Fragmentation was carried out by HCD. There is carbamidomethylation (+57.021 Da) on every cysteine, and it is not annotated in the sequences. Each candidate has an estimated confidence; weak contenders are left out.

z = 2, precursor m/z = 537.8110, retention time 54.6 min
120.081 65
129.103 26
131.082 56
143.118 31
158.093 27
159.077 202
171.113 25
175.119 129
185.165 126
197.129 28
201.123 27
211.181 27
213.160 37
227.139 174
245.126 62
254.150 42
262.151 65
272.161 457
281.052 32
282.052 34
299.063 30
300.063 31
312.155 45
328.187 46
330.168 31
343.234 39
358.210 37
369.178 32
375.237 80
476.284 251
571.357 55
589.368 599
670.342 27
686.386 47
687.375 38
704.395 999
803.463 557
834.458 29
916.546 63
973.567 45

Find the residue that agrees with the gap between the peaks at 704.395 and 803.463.
Spacing 99.068 -> valine (V), residue mass 99.068.

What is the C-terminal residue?
Arginine, symbol R.

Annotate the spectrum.
y1 = 175.119, y2 = 262.151, y3 = 375.237, y4 = 476.284, y5 = 589.368, y6 = 704.395, y7 = 803.463, y8 = 916.546, y9 = 973.567, b2 = 159.077, b3 = 272.161, y1-NH3 = 158.093, y2-NH3 = 245.126, y3-NH3 = 358.210, y5-H2O = 571.357, y6-H2O = 686.386, b3-H2O = 254.150, a2 = 131.082, int GL-CO = 143.118, int GL = 171.113, int LV-CO = 185.165, int LS = 201.123, int LV = 213.160, int DLT-H2O = 312.155, int LVD = 328.187, int DLT = 330.168

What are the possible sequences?
1. TGLVDLTLSR (confidence 0.99)